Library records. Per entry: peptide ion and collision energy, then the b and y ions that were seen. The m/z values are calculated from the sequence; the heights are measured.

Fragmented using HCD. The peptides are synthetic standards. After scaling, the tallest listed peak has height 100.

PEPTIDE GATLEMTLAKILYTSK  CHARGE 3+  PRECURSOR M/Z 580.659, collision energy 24
129.07:6 <b2>
147.11:1 <y1>
230.11:14 <b3>
234.14:1 <y2>
335.19:1 <y3>
343.20:2 <b4>
426.76:1 <y7 2+>
498.26:6 <y4>
569.35:8 <y10 2+>
611.34:6 <y5>
634.87:22 <y11 2+>
699.39:100 <y12 2+>
724.42:5 <y6>
755.93:61 <y13 2+>
806.45:55 <y14 2+>
923.56:1 <y8>

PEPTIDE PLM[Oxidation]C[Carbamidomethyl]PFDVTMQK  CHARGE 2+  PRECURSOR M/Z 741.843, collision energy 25
147.11:12 <y1>
211.14:34 <b2>
275.17:17 <y2>
358.18:52 <b3>
406.21:16 <y3>
483.24:2 <y8 2+>
507.26:30 <y4>
518.21:32 <b4>
563.26:8 <y9 2+>
606.33:25 <y5>
636.77:55 <y10 2+>
693.32:25 <y11 2+>
721.35:10 <y6>
762.33:6 <b6>
868.42:3 <y7>
877.36:23 <b7>
965.48:100 <y8>
976.43:12 <b8>
1077.47:9 <b9>
1125.51:58 <y9>
1272.54:35 <y10>
1336.57:3 <b11>
1385.63:3 <y11>

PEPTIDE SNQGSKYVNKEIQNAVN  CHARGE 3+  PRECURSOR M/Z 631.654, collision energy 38
133.06:100 <y1>
202.08:20 <b2>
232.13:12 <y2>
330.14:7 <b3>
387.16:5 <b4>
474.19:3 <b5>
545.27:2 <y5>
553.78:2 <b10 2+>
602.29:5 <b6>
618.30:8 <b11 2+>
674.85:4 <b12 2+>
738.88:3 <b13 2+>
765.35:10 <b7>
782.41:1 <y14 2+>
787.39:2 <y7>
795.90:3 <b14 2+>
831.42:2 <b15 2+>
864.42:9 <b8>
978.46:7 <b9>
1106.56:2 <b10>
1235.60:3 <b11>
1348.69:1 <b12>

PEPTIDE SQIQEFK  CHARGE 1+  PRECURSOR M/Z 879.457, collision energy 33
147.11:8 <y1>
216.10:100 <b2>
294.18:28 <y2>
329.18:35 <b3>
423.22:17 <y3>
457.24:15 <b4>
551.28:24 <y4>
586.28:20 <b5>
664.37:27 <y5>

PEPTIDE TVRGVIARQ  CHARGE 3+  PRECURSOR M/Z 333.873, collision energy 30
147.08:8 <y1>
187.61:1 <y3 2+>
201.12:3 <b2>
207.63:1 <b4 2+>
244.15:2 <y4 2+>
303.18:8 <y2>
357.22:3 <b3>
374.21:100 <y3>
400.25:28 <y7 2+>
414.25:16 <b4>
427.27:4 <b8 2+>
449.78:43 <y8 2+>
487.30:41 <y4>
513.31:38 <b5>
626.40:1 <b6>
643.39:5 <y6>

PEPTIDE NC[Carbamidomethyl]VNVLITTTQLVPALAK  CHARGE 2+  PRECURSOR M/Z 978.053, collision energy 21
147.11:2 <y1>
218.15:9 <y2>
275.08:12 <b2>
331.23:3 <y3>
374.15:14 <b3>
402.27:2 <y4>
488.19:11 <b4>
499.32:100 <y5>
587.26:34 <b5>
598.39:15 <y6>
700.34:21 <b6>
711.48:9 <y7>
813.43:26 <b7>
839.53:8 <y8>
914.48:7 <b8>
940.58:14 <y9>
1015.52:3 <b9>
1041.63:18 <y10>
1116.57:3 <b10>
1142.68:55 <y11>
1244.63:5 <b11>
1255.76:34 <y12>
1357.71:13 <b12>
1368.85:37 <y13>
1456.78:34 <b13>
1467.91:5 <y14>
1581.96:11 <y15>
1624.87:2 <b15>
1681.03:4 <y16>
1737.96:2 <b16>

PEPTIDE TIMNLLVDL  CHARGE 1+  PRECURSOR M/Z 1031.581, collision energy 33
215.14:100 <b2>
346.18:30 <b3>
460.22:62 <b4>
573.31:65 <b5>
686.39:11 <b6>

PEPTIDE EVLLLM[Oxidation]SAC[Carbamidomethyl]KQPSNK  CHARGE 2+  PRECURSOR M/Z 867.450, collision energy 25
147.11:7 <y1>
229.12:18 <b2>
261.16:11 <y2>
342.20:29 <b3>
445.24:100 <y4>
455.29:29 <b4>
568.37:13 <b5>
573.30:11 <y5>
581.30:3 <b10 2+>
583.77:7 <y10 2+>
640.31:10 <y11 2+>
696.85:23 <y12 2+>
701.39:12 <y6>
715.41:7 <b6>
753.39:29 <y13 2+>
802.44:4 <b7>
861.42:14 <y7>
873.48:5 <b8>
932.46:16 <y8>
1019.49:25 <y9>
1161.60:9 <b10>
1166.53:28 <y10>
1279.61:25 <y11>
1289.66:37 <b11>
1392.70:11 <y12>
1473.74:4 <b13>
1587.79:4 <b14>